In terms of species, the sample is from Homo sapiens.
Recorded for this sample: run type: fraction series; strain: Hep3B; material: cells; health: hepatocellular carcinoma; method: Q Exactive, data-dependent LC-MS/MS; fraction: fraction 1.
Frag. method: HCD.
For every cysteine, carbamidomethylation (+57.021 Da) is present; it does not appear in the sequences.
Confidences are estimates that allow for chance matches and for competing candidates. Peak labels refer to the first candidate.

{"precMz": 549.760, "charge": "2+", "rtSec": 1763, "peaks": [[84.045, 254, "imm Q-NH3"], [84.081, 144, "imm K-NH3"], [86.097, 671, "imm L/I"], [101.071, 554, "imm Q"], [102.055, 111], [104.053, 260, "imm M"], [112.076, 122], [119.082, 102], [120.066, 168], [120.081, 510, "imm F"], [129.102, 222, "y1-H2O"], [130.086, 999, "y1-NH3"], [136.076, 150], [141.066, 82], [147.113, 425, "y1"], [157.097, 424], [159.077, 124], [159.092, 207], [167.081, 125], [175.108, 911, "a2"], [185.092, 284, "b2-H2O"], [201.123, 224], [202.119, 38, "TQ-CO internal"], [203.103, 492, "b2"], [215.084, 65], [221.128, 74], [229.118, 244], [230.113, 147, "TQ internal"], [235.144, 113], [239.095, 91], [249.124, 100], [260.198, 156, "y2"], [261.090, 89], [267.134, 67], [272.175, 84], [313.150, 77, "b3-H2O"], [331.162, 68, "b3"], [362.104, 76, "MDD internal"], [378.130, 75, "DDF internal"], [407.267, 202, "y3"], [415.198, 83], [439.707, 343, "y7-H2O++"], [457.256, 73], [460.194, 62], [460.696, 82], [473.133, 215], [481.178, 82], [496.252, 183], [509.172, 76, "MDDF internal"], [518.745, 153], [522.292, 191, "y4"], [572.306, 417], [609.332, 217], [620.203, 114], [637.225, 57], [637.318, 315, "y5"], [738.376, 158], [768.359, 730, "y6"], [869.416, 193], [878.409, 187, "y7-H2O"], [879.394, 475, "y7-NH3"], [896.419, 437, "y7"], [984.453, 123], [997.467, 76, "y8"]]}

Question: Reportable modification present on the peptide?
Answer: No reportable modification.

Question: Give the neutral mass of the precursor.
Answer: 1097.505 Da, i.e. (m/z − 1.00728) × 2.

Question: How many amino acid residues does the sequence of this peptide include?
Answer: Residues: 9.

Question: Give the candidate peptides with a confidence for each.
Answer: {"TTQMDDFLK": "99%"}

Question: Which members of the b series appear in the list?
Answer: b2 and b3.

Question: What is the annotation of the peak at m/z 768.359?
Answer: The annotation at m/z 768.359 is y6, which stands for the last 6 residues (MDDFLK), charge 1+.